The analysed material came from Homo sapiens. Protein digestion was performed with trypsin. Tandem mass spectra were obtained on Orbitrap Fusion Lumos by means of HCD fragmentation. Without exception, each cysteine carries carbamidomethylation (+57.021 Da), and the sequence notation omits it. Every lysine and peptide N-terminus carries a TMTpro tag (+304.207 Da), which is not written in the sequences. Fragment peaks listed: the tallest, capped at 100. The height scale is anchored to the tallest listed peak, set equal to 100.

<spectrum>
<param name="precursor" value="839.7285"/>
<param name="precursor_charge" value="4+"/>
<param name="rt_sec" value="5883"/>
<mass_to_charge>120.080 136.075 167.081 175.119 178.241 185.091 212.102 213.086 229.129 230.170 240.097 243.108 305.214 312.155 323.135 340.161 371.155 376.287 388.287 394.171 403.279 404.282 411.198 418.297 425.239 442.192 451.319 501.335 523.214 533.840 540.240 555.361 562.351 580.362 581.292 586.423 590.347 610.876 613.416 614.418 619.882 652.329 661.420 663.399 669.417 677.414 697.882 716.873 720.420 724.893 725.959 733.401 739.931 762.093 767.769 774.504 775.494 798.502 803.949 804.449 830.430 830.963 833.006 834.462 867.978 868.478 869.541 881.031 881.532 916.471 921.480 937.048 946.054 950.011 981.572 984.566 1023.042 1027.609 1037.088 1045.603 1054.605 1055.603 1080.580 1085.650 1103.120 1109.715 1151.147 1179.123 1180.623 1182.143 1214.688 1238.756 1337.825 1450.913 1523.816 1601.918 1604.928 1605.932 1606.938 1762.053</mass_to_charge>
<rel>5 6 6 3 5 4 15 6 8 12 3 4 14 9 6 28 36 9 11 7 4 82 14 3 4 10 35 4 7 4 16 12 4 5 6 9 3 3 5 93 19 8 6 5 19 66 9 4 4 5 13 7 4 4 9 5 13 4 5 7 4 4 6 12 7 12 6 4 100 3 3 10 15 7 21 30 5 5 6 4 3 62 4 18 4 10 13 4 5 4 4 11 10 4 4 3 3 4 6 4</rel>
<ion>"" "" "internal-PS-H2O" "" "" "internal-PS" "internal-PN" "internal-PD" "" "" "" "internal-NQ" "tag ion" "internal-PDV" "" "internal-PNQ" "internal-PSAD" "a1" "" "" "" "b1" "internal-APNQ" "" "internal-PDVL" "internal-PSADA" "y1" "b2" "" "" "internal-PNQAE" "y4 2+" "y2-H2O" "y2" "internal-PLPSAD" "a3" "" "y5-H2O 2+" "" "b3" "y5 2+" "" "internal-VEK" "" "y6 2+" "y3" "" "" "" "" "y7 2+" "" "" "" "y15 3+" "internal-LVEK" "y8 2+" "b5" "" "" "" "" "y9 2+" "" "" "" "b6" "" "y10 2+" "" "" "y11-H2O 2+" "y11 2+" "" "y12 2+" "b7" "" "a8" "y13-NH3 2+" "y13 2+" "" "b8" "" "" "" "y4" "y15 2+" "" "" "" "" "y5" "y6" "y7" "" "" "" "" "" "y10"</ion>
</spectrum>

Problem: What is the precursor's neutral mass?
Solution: Taking the proton mass 1.00728 off the m/z and then multiplying by 4 gives 3354.885 Da.

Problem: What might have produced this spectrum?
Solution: {"VPLPSADAPNQAEPDVLVEKPEK": "high, 99%"}

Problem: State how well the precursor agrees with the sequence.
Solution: The calculated m/z equals 839.7287; accordingly, the error equals -0.2 ppm.

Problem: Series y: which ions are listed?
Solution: y1, y2, y3, y4, y5, y6, y7, y8, y9, y10, y11, y12, y13 and y15.